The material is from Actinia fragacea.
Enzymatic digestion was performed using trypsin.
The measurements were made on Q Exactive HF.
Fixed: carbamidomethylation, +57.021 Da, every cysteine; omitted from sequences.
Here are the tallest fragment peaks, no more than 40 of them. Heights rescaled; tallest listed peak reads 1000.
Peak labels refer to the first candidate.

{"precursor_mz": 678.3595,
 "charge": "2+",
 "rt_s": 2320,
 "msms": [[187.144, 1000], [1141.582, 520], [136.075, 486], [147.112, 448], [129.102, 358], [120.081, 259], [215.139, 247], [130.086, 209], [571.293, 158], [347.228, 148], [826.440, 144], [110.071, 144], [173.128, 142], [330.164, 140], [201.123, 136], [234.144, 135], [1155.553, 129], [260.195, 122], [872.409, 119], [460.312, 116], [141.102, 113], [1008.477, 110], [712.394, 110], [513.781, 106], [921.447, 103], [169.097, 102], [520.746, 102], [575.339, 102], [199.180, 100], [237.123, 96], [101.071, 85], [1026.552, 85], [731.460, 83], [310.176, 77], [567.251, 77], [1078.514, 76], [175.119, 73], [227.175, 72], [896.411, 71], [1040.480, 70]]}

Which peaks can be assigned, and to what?
ion	m/z
y1	147.112
y2	260.195
y3	347.228
y4	460.312
y5	575.339
y6	712.394
y7	826.440
y9	1026.552
y9^2	513.781
y10	1141.582
y10^2	571.293
b2	215.139
b3	330.164
b8	896.411
y1-H2O	129.102
y1-NH3	130.086
b10-H2O	1078.514
a2	187.144
int SL-CO	173.128
int SL	201.123
imm. H	110.071

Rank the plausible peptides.
- TIDSLNHDLSLK [0.99]